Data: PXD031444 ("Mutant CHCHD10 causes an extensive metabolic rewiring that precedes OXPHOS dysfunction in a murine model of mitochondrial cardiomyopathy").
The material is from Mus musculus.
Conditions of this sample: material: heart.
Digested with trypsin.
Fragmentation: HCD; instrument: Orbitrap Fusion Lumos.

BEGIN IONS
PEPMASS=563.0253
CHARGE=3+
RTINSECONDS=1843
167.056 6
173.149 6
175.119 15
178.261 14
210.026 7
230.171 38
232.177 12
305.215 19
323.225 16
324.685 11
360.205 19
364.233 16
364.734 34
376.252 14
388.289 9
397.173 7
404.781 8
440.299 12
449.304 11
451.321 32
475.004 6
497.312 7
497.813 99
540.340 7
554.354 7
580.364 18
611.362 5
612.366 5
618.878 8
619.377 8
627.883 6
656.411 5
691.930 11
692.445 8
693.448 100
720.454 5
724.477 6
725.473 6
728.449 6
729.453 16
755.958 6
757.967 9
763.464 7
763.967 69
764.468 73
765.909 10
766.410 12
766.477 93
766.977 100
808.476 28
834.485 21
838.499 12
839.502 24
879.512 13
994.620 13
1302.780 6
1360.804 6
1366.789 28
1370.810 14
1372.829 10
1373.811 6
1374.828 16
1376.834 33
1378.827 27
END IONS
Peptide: [TMTpro]-AK[TMTpro]DAIEK[TMTpro]
Estimated probability: 60%
Competing matches: [TMTpro]-AK[TMTpro]ADIEK[TMTpro] (confidence 35%)
The order of two neighbouring residues is in doubt.
Neutral mass: 1686.054 Da
Interpreted peaks (best match): y1 = 451.321 | y2 = 580.364 | y3 = 693.448 | y5 = 879.512 | y6++ = 656.411 | b1 = 376.252 | b2++ = 404.781 | b4 = 994.620 | b4++ = 497.813 | b5++ = 554.354 | b6++ = 618.878 | int(K[TMTpro]DA) = 619.377 | cleaved tag = 305.215